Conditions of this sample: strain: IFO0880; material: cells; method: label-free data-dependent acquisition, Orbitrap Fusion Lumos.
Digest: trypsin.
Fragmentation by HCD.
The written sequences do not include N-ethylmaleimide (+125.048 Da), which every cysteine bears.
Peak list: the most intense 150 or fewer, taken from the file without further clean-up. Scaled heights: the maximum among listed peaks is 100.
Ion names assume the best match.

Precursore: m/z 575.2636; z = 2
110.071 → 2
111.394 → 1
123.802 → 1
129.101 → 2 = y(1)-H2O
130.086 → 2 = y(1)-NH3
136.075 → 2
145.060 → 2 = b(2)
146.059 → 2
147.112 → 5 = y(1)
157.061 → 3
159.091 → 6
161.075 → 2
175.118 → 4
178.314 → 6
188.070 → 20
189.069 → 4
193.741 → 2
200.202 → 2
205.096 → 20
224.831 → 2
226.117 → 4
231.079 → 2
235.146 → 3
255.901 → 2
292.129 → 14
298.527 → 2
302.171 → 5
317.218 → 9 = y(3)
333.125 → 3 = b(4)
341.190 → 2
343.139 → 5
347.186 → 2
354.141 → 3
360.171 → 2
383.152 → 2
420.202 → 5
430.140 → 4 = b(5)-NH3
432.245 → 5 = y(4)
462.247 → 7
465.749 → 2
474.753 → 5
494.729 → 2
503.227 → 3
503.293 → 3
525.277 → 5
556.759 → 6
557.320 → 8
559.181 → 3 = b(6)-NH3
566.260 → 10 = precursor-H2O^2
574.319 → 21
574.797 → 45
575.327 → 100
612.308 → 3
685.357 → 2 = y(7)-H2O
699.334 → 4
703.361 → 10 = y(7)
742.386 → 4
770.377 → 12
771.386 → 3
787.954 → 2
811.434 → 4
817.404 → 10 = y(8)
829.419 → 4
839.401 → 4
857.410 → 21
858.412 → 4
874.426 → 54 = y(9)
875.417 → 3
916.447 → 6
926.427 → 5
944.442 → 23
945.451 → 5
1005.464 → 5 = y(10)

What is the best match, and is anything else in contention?
1. SGMGNEAADGLK	confident, 99%